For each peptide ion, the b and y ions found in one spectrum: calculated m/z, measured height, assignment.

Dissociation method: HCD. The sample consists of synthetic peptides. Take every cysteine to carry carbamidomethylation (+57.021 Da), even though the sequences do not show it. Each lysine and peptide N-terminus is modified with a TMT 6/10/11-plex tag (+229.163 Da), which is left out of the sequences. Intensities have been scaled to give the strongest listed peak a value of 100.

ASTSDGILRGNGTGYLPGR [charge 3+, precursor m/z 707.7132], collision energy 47
1. 175.119(100) y1
2. 232.140(9) y2
3. 301.207(48) b1
4. 329.193(75) y3
5. 388.239(28) b2
6. 442.277(13) y4
7. 489.287(14) b3
8. 565.822(5) b9²⁺
9. 576.319(11) b4
10. 594.333(4) b10²⁺
11. 605.341(3) y5
12. 662.362(12) y6
13. 679.865(3) b12²⁺
14. 691.346(59) b5
15. 715.897(10) y14²⁺
16. 748.367(67) b6
17. 758.899(6) b14²⁺
18. 763.410(5) y7
19. 820.431(10) y8
20. 861.452(19) b7
21. 934.474(4) y9
22. 974.536(7) b8
23. 991.496(20) y10

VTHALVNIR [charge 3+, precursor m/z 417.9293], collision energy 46
1. 175.119(42) y1
2. 284.176(29) b3²⁺
3. 288.203(9) y2
4. 319.695(5) b4²⁺
5. 329.239(100) b1
6. 376.237(1) b5²⁺
7. 402.246(10) y3
8. 430.286(100) b2
9. 501.314(22) y4
10. 567.345(13) b3
11. 614.398(12) y5
12. 638.382(3) b4
13. 685.436(11) y6

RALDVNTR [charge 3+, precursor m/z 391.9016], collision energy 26
1. 175.119(21) y1
2. 193.639(10) b1²⁺
3. 229.158(3) b2²⁺
4. 276.167(8) y2
5. 285.700(3) b3²⁺
6. 343.213(100) b4²⁺
7. 390.210(27) y3
8. 392.748(7) b5²⁺
9. 449.769(29) b6²⁺
10. 489.278(54) y4
11. 500.293(12) b7²⁺
12. 604.305(18) y5
13. 717.389(3) y6
14. 788.426(4) y7

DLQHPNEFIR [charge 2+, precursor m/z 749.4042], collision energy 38
1. 175.119(59) y1
2. 288.203(9) y2
3. 345.197(74) b1
4. 435.271(32) y3
5. 458.281(41) b2
6. 467.751(16) b6²⁺
7. 532.272(42) b7²⁺
8. 564.314(5) y4
9. 586.340(100) b3
10. 605.806(29) b8²⁺
11. 662.348(9) b9²⁺
12. 678.357(7) y5
13. 723.399(65) b4
14. 775.410(82) y6
15. 912.469(36) y7
16. 934.494(6) b6
17. 1040.527(14) y8
18. 1063.537(7) b7
19. 1153.611(49) y9
20. 1210.605(6) b8
21. 1323.689(7) b9

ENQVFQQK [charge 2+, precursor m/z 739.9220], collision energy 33
1. 359.213(61) b1
2. 376.276(73) y1
3. 473.256(29) b2
4. 504.334(52) y2
5. 601.314(61) b3
6. 632.393(49) y3
7. 700.383(89) b4
8. 779.461(100) y4
9. 847.451(40) b5
10. 878.530(43) y5
11. 975.510(35) b6
12. 1006.588(15) y6
13. 1103.568(32) b7
14. 1120.631(41) y7

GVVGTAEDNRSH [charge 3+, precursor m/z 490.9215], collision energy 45
1. 156.077(27) y1
2. 243.109(11) y2
3. 257.130(4) y4²⁺
4. 287.192(42) b1
5. 386.260(100) b2
6. 399.210(2) y3
7. 485.328(33) b3
8. 513.253(20) y4
9. 542.350(36) b4
10. 628.280(8) y5
11. 643.398(9) b5
12. 714.435(1) b6
13. 757.322(5) y6
14. 828.359(3) y7

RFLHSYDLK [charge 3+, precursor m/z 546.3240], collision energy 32
1. 193.639(2) b1²⁺
2. 267.173(3) b2²⁺
3. 323.716(5) b3²⁺
4. 376.276(48) y1
5. 384.229(8) y4²⁺
6. 386.271(3) b1
7. 392.245(42) b4²⁺
8. 427.745(6) y5²⁺
9. 435.761(26) b5²⁺
10. 489.360(70) y2
11. 496.274(7) y6²⁺
12. 517.293(22) b6²⁺
13. 574.806(100) b7²⁺
14. 604.387(44) y3
15. 631.348(10) b8²⁺
16. 646.424(9) b3
17. 767.450(26) y4
18. 783.483(6) b4
19. 854.482(26) y5
20. 1148.605(3) b7